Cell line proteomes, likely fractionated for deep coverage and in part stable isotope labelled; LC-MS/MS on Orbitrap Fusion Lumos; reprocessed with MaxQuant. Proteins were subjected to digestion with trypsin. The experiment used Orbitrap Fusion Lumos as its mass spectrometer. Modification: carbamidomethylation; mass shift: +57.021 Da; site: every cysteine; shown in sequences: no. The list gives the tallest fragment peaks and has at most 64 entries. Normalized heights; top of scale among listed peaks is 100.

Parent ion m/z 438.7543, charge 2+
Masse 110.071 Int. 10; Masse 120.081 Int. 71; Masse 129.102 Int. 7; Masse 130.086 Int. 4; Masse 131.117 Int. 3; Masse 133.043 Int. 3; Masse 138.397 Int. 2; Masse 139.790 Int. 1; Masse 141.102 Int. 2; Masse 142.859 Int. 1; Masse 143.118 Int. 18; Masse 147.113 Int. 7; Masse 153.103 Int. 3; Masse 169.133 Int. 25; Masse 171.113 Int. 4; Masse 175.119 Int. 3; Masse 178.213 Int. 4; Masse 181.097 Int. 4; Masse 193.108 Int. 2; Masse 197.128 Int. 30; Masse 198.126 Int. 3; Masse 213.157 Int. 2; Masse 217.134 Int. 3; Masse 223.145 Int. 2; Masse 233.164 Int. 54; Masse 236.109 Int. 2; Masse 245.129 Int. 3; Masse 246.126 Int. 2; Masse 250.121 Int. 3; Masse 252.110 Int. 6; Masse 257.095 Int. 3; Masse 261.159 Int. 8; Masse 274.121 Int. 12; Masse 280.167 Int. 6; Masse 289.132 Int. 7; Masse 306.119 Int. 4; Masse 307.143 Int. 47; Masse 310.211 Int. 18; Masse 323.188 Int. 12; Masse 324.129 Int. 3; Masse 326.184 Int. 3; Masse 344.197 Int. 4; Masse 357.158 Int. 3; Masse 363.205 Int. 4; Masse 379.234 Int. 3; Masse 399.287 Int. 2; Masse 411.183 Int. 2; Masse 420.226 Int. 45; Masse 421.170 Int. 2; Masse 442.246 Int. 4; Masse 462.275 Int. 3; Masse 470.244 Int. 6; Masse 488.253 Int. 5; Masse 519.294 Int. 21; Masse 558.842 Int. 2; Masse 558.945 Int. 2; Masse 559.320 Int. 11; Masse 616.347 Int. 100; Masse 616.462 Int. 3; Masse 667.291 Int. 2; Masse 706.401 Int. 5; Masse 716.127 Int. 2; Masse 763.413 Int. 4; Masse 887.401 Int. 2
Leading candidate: FLPVICK (95%)
Modifications: only the fixed ones
Elemental formula: C42H69N9O9S
Calculated monoisotopic mass: 875.4939 Da
Mass error: +0.2 ppm
Bonds covered: 5 of 6
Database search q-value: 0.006
Observed mass: 875.494 Da
Residues the ladder does not order: F1-L2
Labelled peaks: imm(F) 120.081, y1-H2O 129.102, y1-NH3 130.086, imm(C(cam)) 133.043, y1 147.113, int. PV-CO 169.133, int. PV 197.128, int. VI 213.157, a2 233.164, int. IC-CO 246.126, b2 261.159, int. IC 274.121, y2-H2O 289.132, y2 307.143, int. LPV 310.211, y3 420.226, int. PVIC 470.244, y4 519.294, y5 616.347